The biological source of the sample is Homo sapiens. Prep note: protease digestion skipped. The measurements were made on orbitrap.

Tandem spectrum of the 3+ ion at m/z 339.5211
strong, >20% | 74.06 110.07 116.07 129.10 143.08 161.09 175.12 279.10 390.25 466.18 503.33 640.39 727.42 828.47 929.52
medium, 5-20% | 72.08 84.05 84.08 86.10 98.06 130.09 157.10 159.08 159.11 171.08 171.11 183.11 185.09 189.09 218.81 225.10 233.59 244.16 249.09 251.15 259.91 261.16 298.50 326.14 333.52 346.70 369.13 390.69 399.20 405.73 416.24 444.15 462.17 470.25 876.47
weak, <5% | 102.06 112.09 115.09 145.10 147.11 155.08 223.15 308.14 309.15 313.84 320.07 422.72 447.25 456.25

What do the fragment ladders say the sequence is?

Precursor (3+) at m/z 339.5211: neutral mass 1015.541 Da.

The y series is read from the C-terminus and starts from water plus a proton (19.018):
y1 175.12: +156.10 = R
y3 390.25: +215.13 = possibly K + S
y4 503.33: +113.08 = L/I
y5 640.39: +137.06 = H
y6 727.42: +87.03 = S
y7 828.47: +101.05 = T
y8 929.52: +101.05 = T
Whole peptide (MH+) minus the last y ion: 87.03 = S

What the steps support is STTSHL<215.13>R; they leave the rest open. Read L as L or I.

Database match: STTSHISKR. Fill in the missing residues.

The gap of 215.13 is SK, calculated 215.127.
Calculated mass 1015.541 Da; observed 1015.541 Da.

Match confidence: 99%
Matched peaks: 74.06 is imm(T), 84.08 is imm(K-NH3), 86.10 is imm(L/I), 110.07 is imm(H), 112.09 is imm(R-NH3), 161.09 is a2, 171.08 is b2-H2O, 175.12 is y1, 189.09 is b2, 225.10 is internal SH, 308.14 is internal TSH-H2O, 326.14 is internal TSH, 333.52 is precursor-H2O 3+, 390.25 is y3, 405.73 is y7-H2O 2+, 456.25 is y8-H2O 2+, 503.33 is y4, 640.39 is y5, 727.42 is y6, 828.47 is y7, 929.52 is y8